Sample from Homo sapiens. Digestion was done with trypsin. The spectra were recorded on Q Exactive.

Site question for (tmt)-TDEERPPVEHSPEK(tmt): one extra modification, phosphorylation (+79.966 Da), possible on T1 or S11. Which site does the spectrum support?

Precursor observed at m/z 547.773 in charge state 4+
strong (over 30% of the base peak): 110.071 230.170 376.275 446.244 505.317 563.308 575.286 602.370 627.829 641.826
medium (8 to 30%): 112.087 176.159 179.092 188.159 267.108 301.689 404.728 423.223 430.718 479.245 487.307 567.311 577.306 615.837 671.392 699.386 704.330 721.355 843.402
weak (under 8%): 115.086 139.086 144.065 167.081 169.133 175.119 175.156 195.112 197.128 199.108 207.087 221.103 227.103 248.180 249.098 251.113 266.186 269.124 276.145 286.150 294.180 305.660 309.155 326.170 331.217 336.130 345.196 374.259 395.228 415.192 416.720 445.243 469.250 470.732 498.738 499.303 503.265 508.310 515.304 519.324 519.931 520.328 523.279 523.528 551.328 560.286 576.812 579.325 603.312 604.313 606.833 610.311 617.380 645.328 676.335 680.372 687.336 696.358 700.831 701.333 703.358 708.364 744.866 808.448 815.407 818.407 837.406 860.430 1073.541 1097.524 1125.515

On the basis of b2 at 446.244, b3 at 575.286 and b9^2 at 641.826, the site that fits is S11, not T1. The site of modification is S11; the peptide is (tmt)-TDEERPPVEHS(ph)PEK(tmt).

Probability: 0.99
Peak assignments: 110.07 is Imm-H, 112.09 is Imm-R-NH3, 169.13 is int(PV-CO), 195.11 is int(PP), 197.13 is int(PV), 199.11 is int(PE-CO), 227.10 is int(PE), 230.17 is cleaved tag, 249.10 is int(EH-H2O), 267.11 is int(EH), 286.15 is int(ER), 294.18 is int(PPV), 301.69 is y3^2, 326.17 is int(PVE), 331.22 is b1, 376.28 is y1, 404.73 is y5-H3PO4^2, 415.19 is int(EER), 423.22 is int(PPVE), 430.72 is b5^2, 446.24 is b2, 469.25 is y6-H3PO4^2, 470.73 is b6-NH3^2, 479.25 is b6^2, 487.31 is y2-H2O, 505.32 is y2, 523.28 is precursor-H3PO4^4, 523.53 is precursor-H3PO4^4 isotope, 560.29 is int(PPVEH), 567.31 is y8-H3PO4^2, 575.29 is b3, 577.31 is b8^2, 602.37 is y3, 615.84 is y9-H3PO4^2, 641.83 is b9^2, 671.39 is y4-H3PO4, 676.34 is a4, 704.33 is b4, 744.87 is b11-H3PO4^2, 808.45 is y5-H3PO4, 843.40 is b5-NH3, 860.43 is b5